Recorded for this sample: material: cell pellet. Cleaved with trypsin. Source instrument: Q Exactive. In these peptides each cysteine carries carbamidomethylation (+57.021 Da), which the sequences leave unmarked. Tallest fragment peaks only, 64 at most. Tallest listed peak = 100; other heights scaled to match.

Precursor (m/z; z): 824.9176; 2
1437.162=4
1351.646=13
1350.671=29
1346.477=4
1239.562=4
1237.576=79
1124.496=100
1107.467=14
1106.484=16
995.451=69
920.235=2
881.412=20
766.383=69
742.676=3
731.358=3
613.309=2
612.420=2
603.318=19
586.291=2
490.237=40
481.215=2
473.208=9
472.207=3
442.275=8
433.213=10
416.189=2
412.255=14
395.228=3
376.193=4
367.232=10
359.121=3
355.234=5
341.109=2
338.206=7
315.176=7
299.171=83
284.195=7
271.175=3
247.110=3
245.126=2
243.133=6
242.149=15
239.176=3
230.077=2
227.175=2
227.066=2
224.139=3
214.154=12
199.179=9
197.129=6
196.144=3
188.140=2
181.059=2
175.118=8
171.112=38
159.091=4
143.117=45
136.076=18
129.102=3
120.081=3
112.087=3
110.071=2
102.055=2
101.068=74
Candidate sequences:
1) GLQLLENDYLGGGGSR (prob. 99%)
PTMs: none
Theoretical neutral mass: 1647.8216 Da
Error: -0.6 ppm
Share of listed intensity explained: 80%
Backbone bonds with an ion: 12 of 15
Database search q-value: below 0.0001
Stretches of unproven order: G1-L2, G13-S15
Peaks accounted for: y11 at 1124.496, b3 at 299.171, y12 at 1237.576, y8 at 766.383, y10 at 995.451, a2 at 143.117, y6 at 490.237, b2 at 171.112, y13 at 1350.671, y9 at 881.412, y7 at 603.318, Y immonium at 136.076, y11-H2O at 1106.484, internal LQ at 242.149, y11-NH3 at 1107.467, b4 at 412.255, internal LQ-CO at 214.154, y5 at 433.213, internal LL-CO at 199.179, y6-NH3 at 473.208, y1 at 175.118, internal LE at 243.133, internal LQL at 355.234, y4 at 376.193, b4-NH3 at 395.228, a3 at 271.175, R-NH3 immonium at 112.087, y14-NH3^2+ at 731.358, internal END at 359.121, y7-NH3 at 586.291, y5-NH3 at 416.189, internal LL at 227.175, internal ND at 230.077, internal END-H2O at 341.109, E immonium at 102.055, y2-NH3 at 245.126